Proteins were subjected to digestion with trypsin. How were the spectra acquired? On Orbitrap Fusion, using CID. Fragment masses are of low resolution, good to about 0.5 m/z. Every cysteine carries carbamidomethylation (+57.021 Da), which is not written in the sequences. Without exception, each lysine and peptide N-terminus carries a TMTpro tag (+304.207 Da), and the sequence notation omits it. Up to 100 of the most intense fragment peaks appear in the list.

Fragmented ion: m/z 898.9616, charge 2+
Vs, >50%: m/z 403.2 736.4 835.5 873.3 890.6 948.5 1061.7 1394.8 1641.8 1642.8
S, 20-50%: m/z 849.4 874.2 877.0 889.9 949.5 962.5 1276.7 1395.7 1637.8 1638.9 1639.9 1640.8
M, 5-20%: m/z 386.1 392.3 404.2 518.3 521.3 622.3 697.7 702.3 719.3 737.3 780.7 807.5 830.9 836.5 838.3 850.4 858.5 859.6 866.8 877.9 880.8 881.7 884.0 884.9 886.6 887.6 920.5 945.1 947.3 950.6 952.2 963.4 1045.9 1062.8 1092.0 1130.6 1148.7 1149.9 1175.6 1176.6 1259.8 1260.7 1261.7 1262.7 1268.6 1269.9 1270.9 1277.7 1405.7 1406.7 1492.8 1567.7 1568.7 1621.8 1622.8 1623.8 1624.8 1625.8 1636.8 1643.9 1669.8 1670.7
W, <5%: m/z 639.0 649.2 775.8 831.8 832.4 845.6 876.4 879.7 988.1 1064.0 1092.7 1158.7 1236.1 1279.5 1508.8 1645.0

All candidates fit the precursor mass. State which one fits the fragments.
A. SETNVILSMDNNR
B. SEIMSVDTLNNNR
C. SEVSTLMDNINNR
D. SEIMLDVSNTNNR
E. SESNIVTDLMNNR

A

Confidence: 99%
Identified fragments: 392.3 -> b1 | 403.2 -> y3 | 404.2 -> y3 13C | 518.3 -> y4 | 521.3 -> b2 | 622.3 -> b3 | 639.0 -> y11++ | 649.2 -> y5 | 736.4 -> y6 | 737.3 -> y6 13C | 807.5 -> a5 | 832.4 -> y7-NH3 | 835.5 -> b5 | 836.5 -> b5 13C | 849.4 -> y7 | 850.4 -> y7 13C | 889.9 -> p-H2O++ | 948.5 -> b6 | 949.5 -> b6 13C | 962.5 -> y8 | 963.4 -> y8 13C | 1061.7 -> y9 or b7 | 1130.6 -> b8-H2O | 1148.7 -> b8 | 1158.7 -> y10-NH3 | 1175.6 -> y10 | 1176.6 -> y10 13C | 1261.7 -> b9-H2O | 1276.7 -> y11 | 1277.7 -> y11 13C | 1394.8 -> b10 | 1395.7 -> b10 13C | 1405.7 -> y12 | 1406.7 -> y12 13C | 1508.8 -> b11 | 1622.8 -> b12